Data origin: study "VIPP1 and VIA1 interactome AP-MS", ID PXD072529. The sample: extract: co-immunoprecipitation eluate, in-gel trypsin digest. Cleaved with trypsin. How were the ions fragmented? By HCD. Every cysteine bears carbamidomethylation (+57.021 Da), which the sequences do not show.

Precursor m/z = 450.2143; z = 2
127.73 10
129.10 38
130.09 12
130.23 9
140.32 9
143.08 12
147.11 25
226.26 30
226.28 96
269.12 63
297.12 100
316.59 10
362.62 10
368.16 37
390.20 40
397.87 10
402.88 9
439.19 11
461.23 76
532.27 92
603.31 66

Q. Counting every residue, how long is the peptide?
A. 11 amino acid residues.

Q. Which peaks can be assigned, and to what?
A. b4 = 297.12, y6 = 532.27, y5 = 461.23, y7 = 603.31, a4 = 269.12, y4 = 390.20, y1-H2O = 129.10, b5 = 368.16, y1 = 147.11, int AA = 143.08, y1-NH3 = 130.09, b6 = 439.19

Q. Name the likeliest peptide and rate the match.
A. [Gln->pyro-Glu]-QGGAAAAGGEK, 99%

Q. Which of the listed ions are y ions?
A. y1, y4, y5, y6 and y7.

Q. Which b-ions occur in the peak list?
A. b4, b5 and b6.

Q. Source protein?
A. methionine--tRNA ligase (CHLRE_02g087950v5, A0A2K3E124, Chlamydomonas reinhardtii), residues 794 to 804.

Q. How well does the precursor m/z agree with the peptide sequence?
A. The calculated m/z is 450.2145, so the error is -0.5 ppm.